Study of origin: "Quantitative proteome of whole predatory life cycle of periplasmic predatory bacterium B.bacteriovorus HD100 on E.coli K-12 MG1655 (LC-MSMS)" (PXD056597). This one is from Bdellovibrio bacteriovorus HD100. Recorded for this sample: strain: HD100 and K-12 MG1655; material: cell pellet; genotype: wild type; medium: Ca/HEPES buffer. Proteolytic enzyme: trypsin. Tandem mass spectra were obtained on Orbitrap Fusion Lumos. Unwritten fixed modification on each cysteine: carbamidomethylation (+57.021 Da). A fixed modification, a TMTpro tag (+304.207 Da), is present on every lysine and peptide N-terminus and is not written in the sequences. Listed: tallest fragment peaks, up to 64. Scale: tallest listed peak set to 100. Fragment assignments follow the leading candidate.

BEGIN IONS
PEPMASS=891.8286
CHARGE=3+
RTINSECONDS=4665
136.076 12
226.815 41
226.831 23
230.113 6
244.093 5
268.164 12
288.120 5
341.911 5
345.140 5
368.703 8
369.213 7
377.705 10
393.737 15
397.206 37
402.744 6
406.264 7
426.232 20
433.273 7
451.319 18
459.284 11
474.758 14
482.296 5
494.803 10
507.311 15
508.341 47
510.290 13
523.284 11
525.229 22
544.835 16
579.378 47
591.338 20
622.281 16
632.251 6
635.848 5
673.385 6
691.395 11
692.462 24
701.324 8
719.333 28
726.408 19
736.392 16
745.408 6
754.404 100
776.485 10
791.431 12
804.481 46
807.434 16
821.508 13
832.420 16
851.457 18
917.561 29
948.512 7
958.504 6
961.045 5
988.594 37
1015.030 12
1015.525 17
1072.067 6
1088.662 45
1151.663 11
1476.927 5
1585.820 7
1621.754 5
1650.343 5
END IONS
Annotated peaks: 451.319 y1, 508.341 y2, 579.378 y3, 692.462 y4, 821.508 y5, 1088.662 y8, 544.835 y8²⁺, 433.273 b1, 591.338 b3, 754.404 b4, 851.457 b5, 948.512 b6, 1585.820 b13, 804.481 y5-NH3, 402.744 y5-NH3²⁺, 917.561 y6-NH3, 459.284 y6-NH3²⁺, 736.392 b4-H2O, 726.408 a4, 268.164 IPG internal, 397.206 PGLE internal, 510.290 PGLEI internal, 525.229 PPGASD internal, 136.076 imm Y
Proposed peptides: {"QGTYPPPPGASDIPGLEIAGK": "99%"}
Chemical formula: C109[13C]14H195N25[15N]4O36; Monoisotopic mass: 2672.4671 Da; Precursor mass error: -1.2 ppm; Bonds covered: 11 of 20; Protein: Quinone oxidoreductase (qor, Q6MQZ6); Protein positions: 48-68; Residues the ladder does not order: G2-T3, P7-I13, P14-L16